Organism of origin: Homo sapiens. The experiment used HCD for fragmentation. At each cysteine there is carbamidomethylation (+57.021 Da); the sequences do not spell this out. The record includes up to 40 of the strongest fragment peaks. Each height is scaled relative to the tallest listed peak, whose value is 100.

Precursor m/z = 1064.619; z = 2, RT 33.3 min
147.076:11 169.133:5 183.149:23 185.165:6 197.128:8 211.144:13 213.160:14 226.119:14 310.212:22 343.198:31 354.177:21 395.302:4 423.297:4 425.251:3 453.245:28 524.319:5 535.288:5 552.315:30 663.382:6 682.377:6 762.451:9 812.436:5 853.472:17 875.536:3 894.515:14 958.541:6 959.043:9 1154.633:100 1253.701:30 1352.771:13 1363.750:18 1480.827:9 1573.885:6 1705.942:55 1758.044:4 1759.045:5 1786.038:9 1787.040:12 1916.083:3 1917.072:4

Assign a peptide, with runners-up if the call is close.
{"VLPIPQQVVPYPQRAVPVQ": 0.99}

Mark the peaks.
[(147.076, "y1"), (343.198, "y3"), (894.515, "y8"), (1154.633, "y10"), (1253.701, "y11"), (1352.771, "y12"), (1480.827, "y13"), (1705.942, "y15"), (853.472, "y15 2+"), (1916.083, "y17"), (958.541, "y17 2+"), (213.160, "b2"), (310.212, "b3"), (423.297, "b4"), (875.536, "b8"), (1786.038, "b16"), (185.165, "a2"), (395.302, "a4"), (1758.044, "a16"), (169.133, "int(VP-CO)"), (183.149, "int(LP-CO)"), (197.128, "int(VP)"), (211.144, "int(LP)"), (226.119, "int(PQ)"), (354.177, "int(PQQ)"), (453.245, "int(PQQV)"), (552.315, "int(PQQVV)"), (663.382, "int(PIPQQV)"), (959.043, "y17 2+ isotope"), (1759.045, "a16 isotope"), (1787.040, "b16 isotope"), (1917.072, "y17 isotope")]